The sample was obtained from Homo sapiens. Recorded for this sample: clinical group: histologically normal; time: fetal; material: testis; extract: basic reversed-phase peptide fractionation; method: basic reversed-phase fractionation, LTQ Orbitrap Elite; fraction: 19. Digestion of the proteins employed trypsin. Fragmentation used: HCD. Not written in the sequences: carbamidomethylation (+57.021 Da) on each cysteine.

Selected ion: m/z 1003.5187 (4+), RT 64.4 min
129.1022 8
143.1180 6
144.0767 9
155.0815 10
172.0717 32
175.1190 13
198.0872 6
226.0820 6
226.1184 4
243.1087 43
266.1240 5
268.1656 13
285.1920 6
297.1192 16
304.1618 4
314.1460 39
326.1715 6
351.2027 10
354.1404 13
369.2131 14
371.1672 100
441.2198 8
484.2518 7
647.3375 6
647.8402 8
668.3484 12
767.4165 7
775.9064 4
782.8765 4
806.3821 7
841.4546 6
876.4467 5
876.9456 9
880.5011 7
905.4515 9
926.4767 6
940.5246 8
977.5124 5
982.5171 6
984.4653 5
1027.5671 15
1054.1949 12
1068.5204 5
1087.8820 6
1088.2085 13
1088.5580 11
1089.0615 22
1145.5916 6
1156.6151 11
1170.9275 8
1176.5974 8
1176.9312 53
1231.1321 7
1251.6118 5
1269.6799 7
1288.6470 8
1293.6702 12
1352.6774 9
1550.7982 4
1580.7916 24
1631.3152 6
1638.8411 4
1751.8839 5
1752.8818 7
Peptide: [Carbamyl]-QAAGIPGITPTEEKDGNLPDIVNSGSLHEFLVNLHER
Confidence: 99%
Mods: carbamylation on the N-terminus; Elemental formula: C174H276N50O59; Share of listed intensity explained: 65%; Observed mass: 4010.046 Da; Stretches of unproven order: P6-L18, P19-D20, I21-V22, N23-S24, G25-L27, N33-L34
Ions assigned:
129.1022 8 unassigned
143.1180 6 unassigned
144.0767 9 a1
155.0815 10 int(PG)
172.0717 32 b1
175.1190 13 y1
198.0872 6 unassigned
226.0820 6 b2-NH3
226.1184 4 unassigned
243.1087 43 b2
266.1240 5 unassigned
268.1656 13 int(GIP)
285.1920 6 unassigned
297.1192 16 b3-NH3
304.1618 4 y2
314.1460 39 b3
326.1715 6 int(LPD)
351.2027 10 unassigned
354.1404 13 b4-NH3
369.2131 14 int(PGIT)
371.1672 100 b4
441.2198 8 y3
484.2518 7 b5
647.3375 6 y10 2+
647.8402 8 y10 2+ isotope
668.3484 12 y5
767.4165 7 y6
775.9064 4 y13 2+
782.8765 4 unassigned
806.3821 7 unassigned
841.4546 6 unassigned
876.4467 5 y15 2+
876.9456 9 y15 2+ isotope
880.5011 7 y7
905.4515 9 unassigned
926.4767 6 unassigned
940.5246 8 unassigned
977.5124 5 unassigned
982.5171 6 y17 2+
984.4653 5 unassigned
1027.5671 15 y8
1054.1949 12 unassigned
1068.5204 5 unassigned
1087.8820 6 unassigned
1088.2085 13 unassigned
1088.5580 11 y19 2+
1089.0615 22 y19 2+ isotope
1145.5916 6 unassigned
1156.6151 11 y9
1170.9275 8 unassigned
1176.5974 8 y32 3+
1176.9312 53 unassigned
1231.1321 7 unassigned
1251.6118 5 unassigned
1269.6799 7 unassigned
1288.6470 8 unassigned
1293.6702 12 y10
1352.6774 9 unassigned
1550.7982 4 y13
1580.7916 24 unassigned
1631.3152 6 unassigned
1638.8411 4 unassigned
1751.8839 5 y15
1752.8818 7 y15 isotope